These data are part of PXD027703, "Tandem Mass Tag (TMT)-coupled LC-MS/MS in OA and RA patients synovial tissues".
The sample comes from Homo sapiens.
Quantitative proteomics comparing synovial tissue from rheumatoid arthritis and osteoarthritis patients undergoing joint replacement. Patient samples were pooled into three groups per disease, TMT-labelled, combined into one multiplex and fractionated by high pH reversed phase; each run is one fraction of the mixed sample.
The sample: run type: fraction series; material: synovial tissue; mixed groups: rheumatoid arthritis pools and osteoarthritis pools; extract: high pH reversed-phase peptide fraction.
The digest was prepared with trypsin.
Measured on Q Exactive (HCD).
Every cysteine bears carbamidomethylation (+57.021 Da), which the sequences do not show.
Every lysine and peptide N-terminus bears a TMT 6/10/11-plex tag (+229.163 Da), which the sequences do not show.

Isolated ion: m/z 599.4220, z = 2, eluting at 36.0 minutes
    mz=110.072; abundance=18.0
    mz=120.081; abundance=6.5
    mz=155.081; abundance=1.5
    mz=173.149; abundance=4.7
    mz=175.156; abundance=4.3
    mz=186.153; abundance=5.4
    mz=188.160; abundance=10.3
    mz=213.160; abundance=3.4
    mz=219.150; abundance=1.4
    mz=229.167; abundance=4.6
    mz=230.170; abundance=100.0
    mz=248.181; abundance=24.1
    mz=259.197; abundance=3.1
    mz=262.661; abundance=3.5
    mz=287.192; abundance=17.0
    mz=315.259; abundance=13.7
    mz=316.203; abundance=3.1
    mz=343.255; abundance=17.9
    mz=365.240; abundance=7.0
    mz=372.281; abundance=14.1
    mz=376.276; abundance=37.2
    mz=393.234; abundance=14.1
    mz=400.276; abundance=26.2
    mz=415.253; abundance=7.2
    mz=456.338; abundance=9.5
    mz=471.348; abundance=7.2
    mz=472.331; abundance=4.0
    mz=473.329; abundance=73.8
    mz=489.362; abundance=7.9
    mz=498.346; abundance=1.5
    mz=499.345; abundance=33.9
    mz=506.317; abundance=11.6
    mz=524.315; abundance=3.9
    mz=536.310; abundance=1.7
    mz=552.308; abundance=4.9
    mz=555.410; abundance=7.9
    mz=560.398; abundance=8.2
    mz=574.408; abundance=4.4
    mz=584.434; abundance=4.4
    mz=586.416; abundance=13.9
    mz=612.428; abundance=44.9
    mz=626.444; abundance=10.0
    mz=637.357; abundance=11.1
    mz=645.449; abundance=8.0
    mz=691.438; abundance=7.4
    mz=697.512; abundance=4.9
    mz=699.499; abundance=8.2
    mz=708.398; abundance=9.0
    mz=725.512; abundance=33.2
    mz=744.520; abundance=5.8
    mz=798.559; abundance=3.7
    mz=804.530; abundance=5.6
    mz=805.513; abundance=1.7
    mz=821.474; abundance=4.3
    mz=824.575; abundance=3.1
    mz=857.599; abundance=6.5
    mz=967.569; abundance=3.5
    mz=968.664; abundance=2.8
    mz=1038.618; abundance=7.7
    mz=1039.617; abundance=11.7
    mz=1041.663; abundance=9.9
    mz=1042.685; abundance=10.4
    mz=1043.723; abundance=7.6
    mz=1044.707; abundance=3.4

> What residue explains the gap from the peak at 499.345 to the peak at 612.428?
Peak-to-peak difference 113.083; matches leucine or isoleucine (L/I), residue mass 113.084.

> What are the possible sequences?
1) GLVLLPK [very strong]

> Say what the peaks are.
cleaved tag at 230.170 | y2 at 473.329 | b4 at 612.428 | y1 at 376.276 | b3 at 499.345 | b5 at 725.512 | b2 at 400.276 | b1 at 287.192 | a2 at 372.281 | y3 at 586.416 | y4 at 699.499 | a3 at 471.348 | a4 at 584.434 | y5 at 798.559 | internal LV at 213.160 | a1 at 259.197

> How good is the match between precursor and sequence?
The error is +2.7 ppm relative to the theoretical m/z of 599.4204.

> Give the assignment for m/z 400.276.
The ion observed at m/z 400.276 is b2. It represents the first 2 residues (GL), charge 1+.

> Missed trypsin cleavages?
There are none.

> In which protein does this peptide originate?
Coronin-7 (CORO7, P57737), residues 781 to 787.